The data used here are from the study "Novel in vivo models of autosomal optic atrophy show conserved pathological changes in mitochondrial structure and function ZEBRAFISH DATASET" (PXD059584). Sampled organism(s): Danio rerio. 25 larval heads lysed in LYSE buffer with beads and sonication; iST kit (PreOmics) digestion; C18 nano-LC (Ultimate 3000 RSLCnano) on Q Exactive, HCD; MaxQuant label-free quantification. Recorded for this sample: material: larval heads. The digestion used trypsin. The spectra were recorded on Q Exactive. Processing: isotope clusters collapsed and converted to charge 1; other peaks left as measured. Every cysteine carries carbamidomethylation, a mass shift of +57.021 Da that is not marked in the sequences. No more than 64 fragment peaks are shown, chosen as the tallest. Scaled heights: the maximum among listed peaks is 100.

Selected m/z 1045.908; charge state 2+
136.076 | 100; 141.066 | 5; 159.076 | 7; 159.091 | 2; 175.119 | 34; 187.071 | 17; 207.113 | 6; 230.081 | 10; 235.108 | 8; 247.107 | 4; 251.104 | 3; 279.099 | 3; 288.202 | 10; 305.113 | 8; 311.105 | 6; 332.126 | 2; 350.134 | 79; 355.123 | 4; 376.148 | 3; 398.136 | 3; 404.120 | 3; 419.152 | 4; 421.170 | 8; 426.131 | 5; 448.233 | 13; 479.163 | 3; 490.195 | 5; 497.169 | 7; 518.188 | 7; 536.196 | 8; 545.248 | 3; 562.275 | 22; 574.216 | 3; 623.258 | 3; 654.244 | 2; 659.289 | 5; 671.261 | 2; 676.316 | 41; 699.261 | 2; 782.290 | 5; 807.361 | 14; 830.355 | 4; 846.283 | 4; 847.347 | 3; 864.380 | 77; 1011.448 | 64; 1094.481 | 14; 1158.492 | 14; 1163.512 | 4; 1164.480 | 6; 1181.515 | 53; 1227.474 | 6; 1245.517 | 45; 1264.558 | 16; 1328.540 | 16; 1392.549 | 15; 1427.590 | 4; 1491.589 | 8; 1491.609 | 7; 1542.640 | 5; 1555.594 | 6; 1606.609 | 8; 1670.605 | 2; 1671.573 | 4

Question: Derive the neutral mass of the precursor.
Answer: Multiplying (m/z − 1.00728) by 2 gives a neutral mass of 2089.801 Da.

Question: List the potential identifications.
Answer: GEYADYM(+15.99)SM(+15.99)FGMNNCIR (very strong, 99%)

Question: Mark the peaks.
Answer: y1 +R (175.119), y2 +I (288.202), y3 +C (448.233), y4 +N (562.275), y5 +N (676.316), y6 +M (807.361), y7 +G (864.380), y8 +F (1011.448), y9 +M(+15.99) (1158.492), y10 +S (1245.517), y10^2 (623.258), y11 +M(+15.99) (1392.549), y12 +Y (1555.594), b2 +GE (187.071), b3 +Y (350.134), b4 +A (421.170), b5 +D (536.196), b6 +Y (699.261), y4-17 (545.248), y5-17 (659.289), y7-17 (847.347), y9-64 (1094.481), y10-64 (1181.515), y12-64 (1491.609), b3-18 (332.126), b5-18 (518.188), a2 (159.076), a6 (671.261), internal YA-28 (207.113), internal YA (235.108), internal DY-28 (251.104), internal DY (279.099), internal YM(+15.99) (311.105), internal YM(+15.99)S (398.136), internal DYM(+15.99) (426.131), internal ADYM(+15.99) (497.169), imm Y (136.076)

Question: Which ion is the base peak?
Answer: m/z 136.076 is due to imm Y, that is, the immonium ion of tyrosine.

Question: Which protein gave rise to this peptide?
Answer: Crystallin, gamma M2d16 isoform X1 (crygm2d16, A0AB32TY76), residues 71 to 87; number of other genes with the same peptide: 10.

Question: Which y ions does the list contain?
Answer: y1, y2, y3, y4, y5, y6, y7, y8, y9, y10, y11 and y12.